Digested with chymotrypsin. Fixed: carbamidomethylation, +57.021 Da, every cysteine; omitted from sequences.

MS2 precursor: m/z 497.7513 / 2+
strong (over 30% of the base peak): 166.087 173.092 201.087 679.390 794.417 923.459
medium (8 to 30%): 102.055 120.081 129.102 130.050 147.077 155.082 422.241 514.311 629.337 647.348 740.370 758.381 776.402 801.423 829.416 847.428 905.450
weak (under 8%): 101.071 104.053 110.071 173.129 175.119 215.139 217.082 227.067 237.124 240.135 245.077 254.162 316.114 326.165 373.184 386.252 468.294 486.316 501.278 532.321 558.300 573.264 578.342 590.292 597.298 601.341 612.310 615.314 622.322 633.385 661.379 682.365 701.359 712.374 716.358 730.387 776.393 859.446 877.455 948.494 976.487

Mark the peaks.
y7 at 794.417, y6 at 679.390, a2 at 173.092, y8 at 923.459, y1 at 166.087, b2 at 201.087, b7 at 758.381, y8-H2O at 905.450, a8 at 801.423, imm F at 120.081, b7-H2O at 740.370, imm E at 102.055, b8 at 829.416, y7-H2O at 776.402, y4 at 422.241, y5 at 578.342, b6 at 701.359, a7 at 730.387, y2 at 237.124, TRK internal at 386.252, b3 at 316.114, b5 at 573.264, ED internal at 245.077, ED-H2O internal at 227.067, DT internal at 217.082, y6-H2O at 661.379, DTR internal at 373.184, DTRK internal at 501.278

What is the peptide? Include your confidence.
{"AEDTRKGAF": 0.99}

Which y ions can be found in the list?
y1, y2, y4, y5, y6, y7 and y8.